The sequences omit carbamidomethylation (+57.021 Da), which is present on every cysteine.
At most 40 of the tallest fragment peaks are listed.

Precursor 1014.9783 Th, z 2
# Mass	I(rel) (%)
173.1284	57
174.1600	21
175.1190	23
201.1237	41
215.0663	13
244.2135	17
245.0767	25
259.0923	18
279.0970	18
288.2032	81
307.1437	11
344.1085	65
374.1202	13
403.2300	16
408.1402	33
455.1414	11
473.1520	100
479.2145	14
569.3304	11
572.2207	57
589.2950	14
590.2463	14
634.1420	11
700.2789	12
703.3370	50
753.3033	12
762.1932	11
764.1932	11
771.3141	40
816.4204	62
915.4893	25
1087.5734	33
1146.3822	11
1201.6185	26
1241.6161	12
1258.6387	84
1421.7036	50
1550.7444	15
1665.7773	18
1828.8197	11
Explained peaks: 175.1190 is y1, 288.2032 is y2, 403.2300 is y3, 589.2950 is y5, 703.3370 is y6, 816.4204 is y7, 915.4893 is y8, 1087.5734 is y10, 1201.6185 is y11, 1258.6387 is y12, 1421.7036 is y13, 1550.7444 is y14, 1665.7773 is y15, 1828.8197 is y16, 201.1237 is b2, 479.2145 is b4, 771.3141 is b6, 1241.6161 is y12-NH3, 590.2463 is b5-H2O, 753.3033 is b6-H2O, 173.1284 is a2, 245.0767 is int DE, 279.0970 is int YD, 408.1402 is int YDE
First choice: TVYDEYGNATVLNADDIR
Confidence: near certain, 99%
Modifications: none
Chemical formula: C87H133N23O33
Calculated mass: 2027.9436 Da
Precursor error: -0.8 ppm
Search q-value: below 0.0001
Source protein: Ribosome biogenesis protein BOP1 homolog (EHI_163740, C4M3V4)
Position in protein: 74-91
Taxon: Entamoeba histolytica
Precursor neutral mass: 2027.942 Da

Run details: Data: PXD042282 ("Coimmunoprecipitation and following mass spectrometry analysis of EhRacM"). The sample was sourced from Entamoeba histolytica HM-1:IMSS. Conditions of this sample: strain: HM-1:IMSS; material: trophozoites; genotype: HA-EhRacM overexpression; treatment: DSP crosslinking; medium: BIS medium; extract: anti-HA co-immunoprecipitation eluate. The digestion used trypsin. The data come from Orbitrap Fusion Lumos.